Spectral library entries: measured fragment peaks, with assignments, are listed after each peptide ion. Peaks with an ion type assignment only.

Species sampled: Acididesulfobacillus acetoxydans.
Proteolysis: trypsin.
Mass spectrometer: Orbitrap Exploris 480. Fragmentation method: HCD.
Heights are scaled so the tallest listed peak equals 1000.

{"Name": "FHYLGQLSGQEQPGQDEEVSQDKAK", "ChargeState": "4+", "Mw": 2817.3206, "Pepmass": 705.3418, "ms2": {"1430.674": [155, "y13"],"1148.555": [84, "y10"],"1033.517": [76, "y9"],"980.456": [126, "y18++"],"971.935": [62, "y18-NH3++"],"946.477": [47, "b8"],"936.936": [94, "y17++"],"928.433": [56, "y17-NH3++"],"904.471": [68, "y8"],"899.912": [51, "y16-NH3++"],"859.452": [179, "b7"],"844.398": [57, "y15++"],"835.390": [64, "y15-H2O++"],"831.453": [45, "a7"],"827.380": [43, "b15-NH3++"],"779.867": [45, "y14++"],"775.433": [82, "y7"],"771.366": [291, "y14-NH3++"],"770.873": [100, "y14-H2O++"],"746.364": [383, "b6"],"718.367": [43, "a6"],"715.845": [1000, "y13++"],"707.336": [95, "y13-NH3++"],"676.367": [161, "y6"],"667.317": [73, "y12++"],"630.807": [44, "b11++"],"618.309": [81, "b5"],"561.279": [71, "b4"],"477.565": [57, "y13+++"],"473.744": [56, "b8++"],"448.201": [117, "b3"],"398.168": [63, "PGQD internal"],"373.687": [38, "b6++"],"346.247": [43, "y3"],"315.130": [44, "GQE internal"],"285.136": [127, "b2"],"283.140": [54, "QPG internal"],"273.120": [50, "SGQ internal"],"258.109": [71, "QE internal"],"240.099": [50, "QE-H2O internal"],"186.088": [115, "GQ internal"],"129.103": [78, "y1-H2O"],"102.055": [43, "E immonium"],"101.071": [145, "Q immonium"]}}
Estimated confidence: firm, 99%